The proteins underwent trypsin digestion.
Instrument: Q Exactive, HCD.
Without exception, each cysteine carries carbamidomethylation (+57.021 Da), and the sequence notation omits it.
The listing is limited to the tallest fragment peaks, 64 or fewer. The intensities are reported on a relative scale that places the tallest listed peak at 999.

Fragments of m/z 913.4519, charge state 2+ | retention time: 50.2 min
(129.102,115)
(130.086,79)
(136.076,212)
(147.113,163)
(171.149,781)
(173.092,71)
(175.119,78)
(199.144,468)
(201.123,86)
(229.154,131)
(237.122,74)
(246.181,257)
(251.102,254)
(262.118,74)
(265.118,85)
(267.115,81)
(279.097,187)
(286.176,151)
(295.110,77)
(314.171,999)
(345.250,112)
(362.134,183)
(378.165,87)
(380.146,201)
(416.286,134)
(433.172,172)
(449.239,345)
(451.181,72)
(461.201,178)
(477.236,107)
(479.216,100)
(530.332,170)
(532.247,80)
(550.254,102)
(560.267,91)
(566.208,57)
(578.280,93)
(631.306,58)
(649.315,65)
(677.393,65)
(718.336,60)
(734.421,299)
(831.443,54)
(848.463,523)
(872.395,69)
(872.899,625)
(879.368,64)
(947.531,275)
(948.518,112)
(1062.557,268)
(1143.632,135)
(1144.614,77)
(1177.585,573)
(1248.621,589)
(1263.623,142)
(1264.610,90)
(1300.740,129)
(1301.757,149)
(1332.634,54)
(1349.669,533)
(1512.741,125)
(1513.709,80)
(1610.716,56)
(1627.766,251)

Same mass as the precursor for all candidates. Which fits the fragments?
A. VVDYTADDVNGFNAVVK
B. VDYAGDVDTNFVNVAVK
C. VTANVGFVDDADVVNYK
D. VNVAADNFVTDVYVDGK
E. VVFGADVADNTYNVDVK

A, which is VVDYTADDVNGFNAVVK. Matching b and y ions: 21 for A, 5 for B, 2 for C, 2 for D and 4 for E.

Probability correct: 0.99
What each peak is:
129.102	y1-H2O
130.086	y1-NH3
136.076	imm Y
147.113	y1
171.149	a2
173.092	TA internal
199.144	b2
229.154	y2-NH3
237.122	YT-CO internal
246.181	y2
251.102	DY-CO internal
262.118	FN internal
265.118	YT internal
279.097	DY internal
286.176	a3
314.171	b3
345.250	y3
362.134	DYT-H2O internal
378.165	VDY internal
380.146	DYT internal
416.286	y4
449.239	a4
451.181	DYTA internal
477.236	b4
479.216	VDYT internal
530.332	y5
560.267	b5-H2O
578.280	b5
631.306	b6-H2O
649.315	b6
677.393	y6
734.421	y7
831.443	y8-NH3
848.463	y8
879.368	b8
947.531	y9
1062.557	y10
1177.585	y11
1248.621	y12
1332.634	y13-NH3
1349.669	y13
1512.741	y14
1610.716	y15-NH3
1627.766	y15